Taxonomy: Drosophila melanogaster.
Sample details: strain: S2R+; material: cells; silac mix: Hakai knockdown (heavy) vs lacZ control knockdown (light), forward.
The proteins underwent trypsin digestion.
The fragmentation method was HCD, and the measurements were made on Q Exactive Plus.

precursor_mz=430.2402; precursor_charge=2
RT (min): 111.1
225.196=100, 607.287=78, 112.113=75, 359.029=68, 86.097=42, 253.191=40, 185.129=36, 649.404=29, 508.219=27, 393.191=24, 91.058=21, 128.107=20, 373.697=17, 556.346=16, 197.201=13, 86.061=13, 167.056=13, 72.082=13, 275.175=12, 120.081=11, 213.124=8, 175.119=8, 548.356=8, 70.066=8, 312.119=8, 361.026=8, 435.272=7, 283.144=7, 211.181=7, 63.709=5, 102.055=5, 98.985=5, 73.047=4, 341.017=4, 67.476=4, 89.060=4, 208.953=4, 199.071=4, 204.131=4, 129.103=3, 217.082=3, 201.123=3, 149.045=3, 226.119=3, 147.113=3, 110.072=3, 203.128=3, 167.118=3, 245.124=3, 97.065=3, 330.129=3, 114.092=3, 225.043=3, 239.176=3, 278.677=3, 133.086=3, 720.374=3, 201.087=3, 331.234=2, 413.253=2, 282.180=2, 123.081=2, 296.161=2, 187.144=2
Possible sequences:
1. (+26)-ILVDMSR (good, 85%)
Calculated monoisotopic mass: 858.4633 Da; Error: +2.9 ppm; Backbone bonds with an ion: 5 of 6; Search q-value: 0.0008; Organism: Drosophila melanogaster; Observed mass: 858.466 Da; Order not shown by the fragments: M5-S6
What each peak is: 175.119 y1 | 393.191 y3 | 508.219 y4 | 607.287 y5 | 720.374 y6 | 253.191 b2 | 245.124 y2-NH3 | 112.113 a1 | 225.196 a2 | 72.082 imm(V) | 86.097 imm(L/I)